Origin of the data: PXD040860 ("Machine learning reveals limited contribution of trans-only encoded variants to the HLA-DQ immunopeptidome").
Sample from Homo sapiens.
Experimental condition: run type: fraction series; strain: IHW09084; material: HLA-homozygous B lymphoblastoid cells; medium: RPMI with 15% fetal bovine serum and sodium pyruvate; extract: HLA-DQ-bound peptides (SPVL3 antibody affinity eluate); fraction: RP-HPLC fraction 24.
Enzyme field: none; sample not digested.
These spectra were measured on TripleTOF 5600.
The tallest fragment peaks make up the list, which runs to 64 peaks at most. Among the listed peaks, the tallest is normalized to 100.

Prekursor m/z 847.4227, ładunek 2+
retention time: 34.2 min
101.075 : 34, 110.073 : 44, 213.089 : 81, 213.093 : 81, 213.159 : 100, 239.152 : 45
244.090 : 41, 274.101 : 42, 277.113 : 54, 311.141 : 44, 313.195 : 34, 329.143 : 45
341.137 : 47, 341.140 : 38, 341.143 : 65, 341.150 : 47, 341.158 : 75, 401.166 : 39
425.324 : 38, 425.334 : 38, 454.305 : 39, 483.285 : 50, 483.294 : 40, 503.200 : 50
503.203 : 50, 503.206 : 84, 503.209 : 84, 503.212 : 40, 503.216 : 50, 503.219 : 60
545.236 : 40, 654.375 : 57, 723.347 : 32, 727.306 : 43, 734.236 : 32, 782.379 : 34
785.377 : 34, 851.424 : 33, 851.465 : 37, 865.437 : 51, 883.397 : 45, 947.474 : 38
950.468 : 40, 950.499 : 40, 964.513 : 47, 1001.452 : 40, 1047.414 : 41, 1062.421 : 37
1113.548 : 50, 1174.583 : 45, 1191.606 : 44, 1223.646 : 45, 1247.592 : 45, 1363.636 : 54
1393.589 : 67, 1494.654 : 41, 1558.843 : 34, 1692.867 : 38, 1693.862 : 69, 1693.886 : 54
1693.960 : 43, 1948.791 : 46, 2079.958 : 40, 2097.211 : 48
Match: VIIQAEFYLNPDQSG [very likely]
Modified residues: none | Formula: C77H116N18O25 | Calculated mass: 1692.8359 Da | Mass error: -3.0 ppm | Matched intensity: 13% | Cleavages seen: 5 of 14 | Source protein: HLA class II histocompatibility antigen, DR alpha chain (HLA-DRA, P01903) | Species: Homo sapiens | Measured neutral mass: 1692.831 Da
Peak identities: {"503.209": "y5+", "213.159": "b2+", "454.305": "b4+", "654.375": "b6+", "964.513": "b8+", "274.101": "y3-NH3+", "947.474": "b8-NH3+"}